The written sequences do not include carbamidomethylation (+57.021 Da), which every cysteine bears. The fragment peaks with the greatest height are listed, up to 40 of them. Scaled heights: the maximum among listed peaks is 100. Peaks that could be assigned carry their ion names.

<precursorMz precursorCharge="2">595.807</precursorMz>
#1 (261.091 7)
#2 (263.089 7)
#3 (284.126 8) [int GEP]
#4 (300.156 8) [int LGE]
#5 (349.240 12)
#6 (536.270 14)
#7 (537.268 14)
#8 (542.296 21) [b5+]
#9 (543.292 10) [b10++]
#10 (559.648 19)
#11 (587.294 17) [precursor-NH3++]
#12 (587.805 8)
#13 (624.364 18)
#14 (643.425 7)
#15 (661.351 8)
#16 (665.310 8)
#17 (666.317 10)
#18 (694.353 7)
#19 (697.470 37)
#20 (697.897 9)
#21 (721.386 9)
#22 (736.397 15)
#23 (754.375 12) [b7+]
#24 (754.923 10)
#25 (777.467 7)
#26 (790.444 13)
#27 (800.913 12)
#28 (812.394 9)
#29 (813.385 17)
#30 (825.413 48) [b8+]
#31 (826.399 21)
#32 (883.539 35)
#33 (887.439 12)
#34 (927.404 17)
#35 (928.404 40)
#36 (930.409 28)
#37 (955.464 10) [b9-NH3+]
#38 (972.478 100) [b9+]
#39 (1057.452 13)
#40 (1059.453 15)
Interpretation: KNLGEPDAFIS - secure
PTMs: none
Elemental formula: C53H83N13O18
Calculated mass: 1189.5979 Da
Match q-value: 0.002
Protein: Acetyl-coenzyme A carboxylase carboxyl transferase subunit beta (accD, Q1D8V2)
Cleavage: one end was not made by the enzyme
Stretches of unproven order: K1-E5, P6-D7

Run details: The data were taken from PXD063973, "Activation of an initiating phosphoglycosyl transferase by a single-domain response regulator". The sample was sourced from Myxococcus xanthus DK 1622. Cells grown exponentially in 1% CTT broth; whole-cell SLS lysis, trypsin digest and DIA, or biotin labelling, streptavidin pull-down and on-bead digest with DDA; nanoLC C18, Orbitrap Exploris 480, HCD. Experimental condition: strain: DK1622 background; material: cells. Proteins were subjected to digestion with trypsin. Precursors were fragmented using HCD; instrument: Orbitrap Exploris 480.